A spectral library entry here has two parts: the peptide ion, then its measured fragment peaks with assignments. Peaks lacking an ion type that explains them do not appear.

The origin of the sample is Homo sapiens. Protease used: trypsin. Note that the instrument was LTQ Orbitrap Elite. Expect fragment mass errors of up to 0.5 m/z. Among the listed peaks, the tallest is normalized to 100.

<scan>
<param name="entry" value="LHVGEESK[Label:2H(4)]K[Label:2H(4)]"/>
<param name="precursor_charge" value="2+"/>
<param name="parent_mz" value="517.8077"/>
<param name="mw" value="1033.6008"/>
<peakList>
<peak mass="234.07" intensity="17" label="b2-17"/>
<peak mass="251.04" intensity="70" label="b2"/>
<peak mass="283.24" intensity="1" label="y2"/>
<peak mass="332.16" intensity="3" label="b3-18"/>
<peak mass="350.15" intensity="42" label="b3"/>
<peak mass="351.14" intensity="6" label="b3 iso1"/>
<peak mass="370.24" intensity="8" label="y3"/>
<peak mass="461.37" intensity="67" label="y8^2+"/>
<peak mass="499.35" intensity="16" label="y4"/>
<peak mass="509.00" intensity="44" label="prec-18^2+"/>
<peak mass="536.24" intensity="5" label="b5"/>
<peak mass="628.42" intensity="4" label="y5"/>
<peak mass="647.22" intensity="4" label="b6-18"/>
<peak mass="665.33" intensity="12" label="b6"/>
<peak mass="666.29" intensity="6" label="b6 iso1"/>
<peak mass="685.41" intensity="56" label="y6"/>
<peak mass="686.38" intensity="19" label="y6 iso1"/>
<peak mass="734.35" intensity="3" label="b7-18"/>
<peak mass="752.36" intensity="5" label="b7"/>
<peak mass="766.43" intensity="6" label="y7-18"/>
<peak mass="784.52" intensity="100" label="y7"/>
<peak mass="785.47" intensity="42" label="y7 iso1"/>
<peak mass="866.43" intensity="1" label="b8-18"/>
<peak mass="884.44" intensity="18" label="b8"/>
<peak mass="885.41" intensity="7" label="b8 iso1"/>
</peakList>
</scan>
P(correct): 0.99

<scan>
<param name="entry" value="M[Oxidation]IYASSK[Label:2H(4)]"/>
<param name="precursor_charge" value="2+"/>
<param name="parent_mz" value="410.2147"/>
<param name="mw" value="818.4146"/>
<peakList>
<peak mass="133.18" intensity="3" label="y1-18"/>
<peak mass="151.10" intensity="1" label="y1"/>
<peak mass="233.11" intensity="30" label="a2"/>
<peak mass="238.09" intensity="3" label="y2"/>
<peak mass="261.11" intensity="12" label="b2"/>
<peak mass="280.17" intensity="3" label="y5^2+"/>
<peak mass="378.21" intensity="100" label="y4-18"/>
<peak mass="396.21" intensity="13" label="y4 or a3"/>
<peak mass="401.09" intensity="86" label="prec-18^2+"/>
<peak mass="559.30" intensity="54" label="y5"/>
<peak mass="560.25" intensity="7" label="y5 iso1"/>
<peak mass="672.43" intensity="4" label="y6"/>
</peakList>
</scan>
P(correct): 0.99

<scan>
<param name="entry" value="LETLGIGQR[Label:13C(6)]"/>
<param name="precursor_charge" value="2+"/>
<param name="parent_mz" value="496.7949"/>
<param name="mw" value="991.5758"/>
<peakList>
<peak mass="181.08" intensity="2" label="y1"/>
<peak mass="215.06" intensity="9" label="a2"/>
<peak mass="225.10" intensity="2" label="b2-18"/>
<peak mass="243.07" intensity="13" label="b2"/>
<peak mass="344.14" intensity="8" label="b3"/>
<peak mass="375.81" intensity="6" label="y7^2+"/>
<peak mass="479.20" intensity="26" label="y4"/>
<peak mass="487.76" intensity="100" label="prec-18^2+"/>
<peak mass="536.30" intensity="31" label="y5"/>
<peak mass="537.38" intensity="4" label="y5 iso1"/>
<peak mass="609.29" intensity="9" label="b6-18"/>
<peak mass="627.36" intensity="10" label="b6"/>
<peak mass="649.37" intensity="9" label="y6"/>
<peak mass="750.45" intensity="41" label="y7"/>
<peak mass="751.49" intensity="4" label="y7 iso1"/>
<peak mass="879.48" intensity="2" label="y8"/>
</peakList>
</scan>
P(correct): 0.99

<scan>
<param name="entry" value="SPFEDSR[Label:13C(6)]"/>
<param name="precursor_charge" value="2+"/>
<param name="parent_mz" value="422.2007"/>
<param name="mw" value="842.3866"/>
<peakList>
<peak mass="157.01" intensity="13" label="a2"/>
<peak mass="181.07" intensity="6" label="y1"/>
<peak mass="185.03" intensity="16" label="b2"/>
<peak mass="268.14" intensity="54" label="y2"/>
<peak mass="314.16" intensity="3" label="b3-18"/>
<peak mass="330.17" intensity="43" label="y5^2+"/>
<peak mass="332.16" intensity="8" label="b3"/>
<peak mass="378.66" intensity="56" label="y6^2+"/>
<peak mass="383.20" intensity="19" label="y3"/>
<peak mass="412.87" intensity="100" label="prec-18^2+"/>
<peak mass="461.22" intensity="6" label="b4"/>
<peak mass="512.24" intensity="23" label="y4"/>
<peak mass="558.25" intensity="3" label="b5-18"/>
<peak mass="576.22" intensity="47" label="b5"/>
<peak mass="577.16" intensity="5" label="b5 iso1"/>
<peak mass="659.33" intensity="49" label="y5"/>
<peak mass="660.34" intensity="5" label="y5 iso1"/>
</peakList>
</scan>
P(correct): 0.99

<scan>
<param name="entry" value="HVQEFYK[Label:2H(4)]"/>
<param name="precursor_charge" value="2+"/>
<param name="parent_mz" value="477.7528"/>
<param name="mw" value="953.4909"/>
<peakList>
<peak mass="151.03" intensity="3" label="y1"/>
<peak mass="209.06" intensity="9" label="a2"/>
<peak mass="237.04" intensity="11" label="b2"/>
<peak mass="314.14" intensity="4" label="y2"/>
<peak mass="347.25" intensity="3" label="b3-18"/>
<peak mass="365.24" intensity="3" label="b3"/>
<peak mass="461.29" intensity="12" label="y3"/>
<peak mass="468.94" intensity="100" label="prec-18^2+"/>
<peak mass="590.32" intensity="3" label="y4"/>
<peak mass="641.31" intensity="6" label="b5"/>
<peak mass="700.40" intensity="3" label="y5-18"/>
<peak mass="701.33" intensity="5" label="y5-17"/>
<peak mass="718.34" intensity="20" label="y5"/>
<peak mass="719.42" intensity="8" label="y5 iso1"/>
<peak mass="804.35" intensity="7" label="b6"/>
<peak mass="805.34" intensity="4" label="b6 iso1"/>
<peak mass="817.45" intensity="9" label="y6"/>
<peak mass="818.46" intensity="5" label="y6 iso1"/>
</peakList>
</scan>
P(correct): 0.99

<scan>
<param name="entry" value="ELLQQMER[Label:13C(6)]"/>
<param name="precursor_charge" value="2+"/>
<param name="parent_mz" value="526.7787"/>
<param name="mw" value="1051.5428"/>
<peakList>
<peak mass="181.07" intensity="14" label="y1"/>
<peak mass="215.03" intensity="10" label="a2"/>
<peak mass="225.03" intensity="5" label="b2-18"/>
<peak mass="310.16" intensity="36" label="y2"/>
<peak mass="338.19" intensity="35" label="b3-18"/>
<peak mass="340.37" intensity="22" label="y5-18^2+"/>
<peak mass="349.08" intensity="23" label="y5^2+"/>
<peak mass="356.22" intensity="8" label="b3"/>
<peak mass="405.70" intensity="54" label="y6^2+"/>
<peak mass="441.21" intensity="51" label="y3"/>
<peak mass="442.13" intensity="4" label="y3 iso1"/>
<peak mass="466.23" intensity="34" label="b4-18"/>
<peak mass="484.36" intensity="6" label="b4"/>
<peak mass="517.66" intensity="65" label="prec-18^2+"/>
<peak mass="569.28" intensity="100" label="y4"/>
<peak mass="570.24" intensity="16" label="y4 iso1"/>
<peak mass="594.30" intensity="25" label="b5-18"/>
<peak mass="612.31" intensity="4" label="b5"/>
<peak mass="680.37" intensity="14" label="y5-17"/>
<peak mass="681.51" intensity="4" label="y5-17 iso1"/>
<peak mass="697.35" intensity="73" label="y5"/>
<peak mass="698.29" intensity="10" label="y5 iso1"/>
<peak mass="725.30" intensity="21" label="b6-18"/>
<peak mass="810.41" intensity="31" label="y6"/>
<peak mass="811.35" intensity="5" label="y6 iso1"/>
<peak mass="854.40" intensity="10" label="b7-18"/>
<peak mass="872.35" intensity="4" label="b7"/>
<peak mass="873.49" intensity="1" label="b7 iso1"/>
</peakList>
</scan>
P(correct): 0.99